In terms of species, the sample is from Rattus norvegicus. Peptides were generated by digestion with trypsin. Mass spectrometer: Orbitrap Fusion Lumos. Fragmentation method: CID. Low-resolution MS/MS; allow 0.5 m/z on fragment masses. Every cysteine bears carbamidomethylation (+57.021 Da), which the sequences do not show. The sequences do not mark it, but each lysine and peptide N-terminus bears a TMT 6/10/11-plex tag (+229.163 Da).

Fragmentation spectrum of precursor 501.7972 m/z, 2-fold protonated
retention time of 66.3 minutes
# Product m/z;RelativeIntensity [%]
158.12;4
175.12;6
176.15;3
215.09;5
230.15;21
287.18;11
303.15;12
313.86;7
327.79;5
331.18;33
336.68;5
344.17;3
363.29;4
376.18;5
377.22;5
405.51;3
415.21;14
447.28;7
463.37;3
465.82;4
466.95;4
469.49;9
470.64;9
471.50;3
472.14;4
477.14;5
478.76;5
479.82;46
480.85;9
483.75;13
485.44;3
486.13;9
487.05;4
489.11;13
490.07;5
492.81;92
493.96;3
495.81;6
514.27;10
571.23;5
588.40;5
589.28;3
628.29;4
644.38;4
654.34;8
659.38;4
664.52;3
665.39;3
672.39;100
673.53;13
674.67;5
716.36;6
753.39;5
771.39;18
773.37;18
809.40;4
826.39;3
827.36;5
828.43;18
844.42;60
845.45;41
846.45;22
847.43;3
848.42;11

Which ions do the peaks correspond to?
175.12 (y1); 331.18 (y3); 489.11 (y5); 588.40 (y6); 659.38 (y7); 716.36 (y8); 287.18 (b1); 344.17 (b2); 415.21 (b3); 514.27 (b4); 672.39 (b6); 771.39 (b7); 828.43 (b8); 158.12 (y1-NH3); 215.09 (y2-NH3); 654.34 (b6-H2O); 753.39 (b7-H2O); 644.38 (a6); 492.81 (parent-H2O++); 490.07 (y5 13C); 673.53 (b6 13C)

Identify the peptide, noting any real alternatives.
GGAVGTVGR (confident, 99%)

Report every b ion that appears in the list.
b1, b2, b3, b4, b6, b7 and b8.